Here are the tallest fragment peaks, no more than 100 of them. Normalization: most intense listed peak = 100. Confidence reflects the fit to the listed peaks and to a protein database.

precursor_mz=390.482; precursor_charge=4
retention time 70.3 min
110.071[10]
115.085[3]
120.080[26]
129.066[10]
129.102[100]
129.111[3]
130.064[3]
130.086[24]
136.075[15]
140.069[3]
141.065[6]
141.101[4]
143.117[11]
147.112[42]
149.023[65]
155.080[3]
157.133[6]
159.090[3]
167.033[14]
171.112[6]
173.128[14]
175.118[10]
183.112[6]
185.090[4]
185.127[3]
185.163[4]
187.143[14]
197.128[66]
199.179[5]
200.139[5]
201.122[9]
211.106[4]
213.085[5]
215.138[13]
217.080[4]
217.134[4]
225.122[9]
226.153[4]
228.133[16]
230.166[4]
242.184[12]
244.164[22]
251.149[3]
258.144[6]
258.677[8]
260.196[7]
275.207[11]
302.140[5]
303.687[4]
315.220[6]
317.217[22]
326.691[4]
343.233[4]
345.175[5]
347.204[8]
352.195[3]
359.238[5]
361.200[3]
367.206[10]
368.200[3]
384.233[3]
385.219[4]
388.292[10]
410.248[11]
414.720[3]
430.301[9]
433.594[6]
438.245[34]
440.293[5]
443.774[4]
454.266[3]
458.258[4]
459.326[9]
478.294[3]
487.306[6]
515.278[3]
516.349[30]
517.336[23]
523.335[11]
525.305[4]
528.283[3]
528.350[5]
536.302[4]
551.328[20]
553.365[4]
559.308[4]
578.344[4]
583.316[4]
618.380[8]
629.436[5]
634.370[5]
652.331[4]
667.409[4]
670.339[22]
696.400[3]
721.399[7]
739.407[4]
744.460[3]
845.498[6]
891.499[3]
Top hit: ELETLKTN(deam)LGALKK
ID confidence: 98%
Bond coverage: 9 of 13
Neutral mass: 1557.899 Da
Order taken from the database: E1-L5
Explained peaks: 129.102 = y1-H2O+, 130.086 = y1-NH3+, 147.112 = y1+, 215.138 = a2+, 225.122 = b2-H2O+, 230.166 = y4++, 258.677 = y5++, 275.207 = y2+, 315.220 = y6++, 388.292 = y3+, 459.326 = y4+, 478.294 = y9-H2O++, 487.306 = y9++, 516.349 = y5+, 629.436 = y6+, 696.400 = b6-H2O+, 744.460 = y7+, 845.498 = y8+

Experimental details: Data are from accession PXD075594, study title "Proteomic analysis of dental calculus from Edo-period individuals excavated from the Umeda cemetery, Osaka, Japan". Palaeoproteomic analysis of dental calculus from premodern commoners buried in an urban cemetery, used to identify dietary proteins and assess the accessibility of food items. Calculus from each individual was extracted separately, and EDTA and pellet fractions were analysed by LC-MS/MS alongside bone collagen stable isotope analysis. Sample conditions: organism: Homo sapiens; material: dental calculus (archaeological). Protease for the digest: trypsin. Peptides were fragmented with HCD and the spectra were recorded on Q Exactive Plus.